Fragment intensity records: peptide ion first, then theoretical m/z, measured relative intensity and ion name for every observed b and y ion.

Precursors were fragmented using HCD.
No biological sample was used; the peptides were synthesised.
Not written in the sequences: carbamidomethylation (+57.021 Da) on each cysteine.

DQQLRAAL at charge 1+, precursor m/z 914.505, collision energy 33
[244.093,15] [b2+] [372.151,29] [b3+] [430.277,5] [y4+] [485.235,8] [b4+] [543.361,4] [y5+] [641.337,18] [b5+]
[671.420,3] [y6+] [712.374,4] [b6+] [783.411,5] [b7+] [799.478,100] [y7+]

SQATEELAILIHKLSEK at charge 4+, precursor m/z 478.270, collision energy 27
[147.113,2] [y1+] [216.098,15] [b2+] [287.135,5] [b3+] [360.897,7] [y9+++] [363.187,3] [y3+] [371.216,7] [y6++]
[384.576,10] [y10+++] [388.183,5] [b4+] [422.271,9] [y11+++] [427.758,13] [y7++] [476.271,3] [y4+] [484.300,39] [y8++]
[517.225,7] [b5+] [540.842,51] [y9++] [541.982,4] [y14+++] [565.661,2] [y15+++] [576.361,100] [y10++] [604.366,5] [y5+]
[632.903,31] [y11++] [646.268,25] [b6+] [697.424,16] [y12++] [741.425,13] [y6+] [759.352,6] [b7+] [761.946,10] [y13++]
[812.469,2] [y14++] [830.389,3] [b8+] [854.509,8] [y7+] [943.473,1] [b9+] [967.594,5] [y8+]

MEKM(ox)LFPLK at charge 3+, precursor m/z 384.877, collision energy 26
[147.113,32] [y1+] [179.128,10] [y3++] [252.663,2] [y4++] [260.197,20] [y2+] [261.090,6] [b2+] [268.614,2] [b4++]
[325.156,4] [b5++] [357.250,100] [y3+] [398.690,2] [b6++] [446.770,14] [y7++] [504.318,18] [y4+] [511.291,19] [y8++]
[536.221,7] [b4+] [617.402,8] [y5+] [649.305,20] [b5+] [764.438,9] [y6+] [796.373,3] [b6+]